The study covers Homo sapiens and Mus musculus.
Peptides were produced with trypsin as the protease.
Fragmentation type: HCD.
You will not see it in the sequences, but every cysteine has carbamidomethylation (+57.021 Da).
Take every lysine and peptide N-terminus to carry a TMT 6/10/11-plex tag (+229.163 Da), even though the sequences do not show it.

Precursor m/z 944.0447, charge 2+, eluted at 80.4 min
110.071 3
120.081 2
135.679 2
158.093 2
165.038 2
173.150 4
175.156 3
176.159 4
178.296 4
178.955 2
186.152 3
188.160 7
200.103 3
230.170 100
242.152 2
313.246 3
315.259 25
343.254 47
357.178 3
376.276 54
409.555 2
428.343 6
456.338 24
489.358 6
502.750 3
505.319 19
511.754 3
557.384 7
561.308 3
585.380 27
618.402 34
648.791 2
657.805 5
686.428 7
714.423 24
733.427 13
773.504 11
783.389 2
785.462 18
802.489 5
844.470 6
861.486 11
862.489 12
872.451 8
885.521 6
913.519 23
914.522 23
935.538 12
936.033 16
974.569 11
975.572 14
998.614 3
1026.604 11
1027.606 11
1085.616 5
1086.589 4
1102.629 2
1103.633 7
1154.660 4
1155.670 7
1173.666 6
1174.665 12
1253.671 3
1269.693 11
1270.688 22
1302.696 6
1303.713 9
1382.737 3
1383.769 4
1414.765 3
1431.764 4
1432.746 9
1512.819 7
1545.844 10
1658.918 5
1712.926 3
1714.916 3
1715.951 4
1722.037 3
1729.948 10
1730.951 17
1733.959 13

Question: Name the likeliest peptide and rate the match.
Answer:
1. LLEEAQLQDLEK, secure

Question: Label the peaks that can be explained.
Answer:
376.276	y(1) +K
505.319	y(2) +E
618.402	y(3) +L
733.427	y(4) +D
861.486	y(5) +Q
974.569	y(6) +L
1102.629	y(7) +Q
1173.666	y(8) +A
1431.764	y(10) +EE
343.254	b(1) +L
456.338	b(2) +L
585.380	b(3) +E
714.423	b(4) +E
785.462	b(5) +A
913.519	b(6) +Q
1026.604	b(7) +L
1154.660	b(8) +Q
1269.693	b(9) +D
315.259	a(1)
428.343	a(2)
557.384	a(3)
686.428	a(4)
885.521	a(6)
998.614	a(7)
935.538	parent-NH3 2+
200.103	internal AQ
242.152	internal QL
357.178	internal LQD
230.170	intact tag
862.489	y(5) isotope
914.522	b(6) isotope
936.033	parent-NH3 2+ isotope
975.572	y(6) isotope
1027.606	b(7) isotope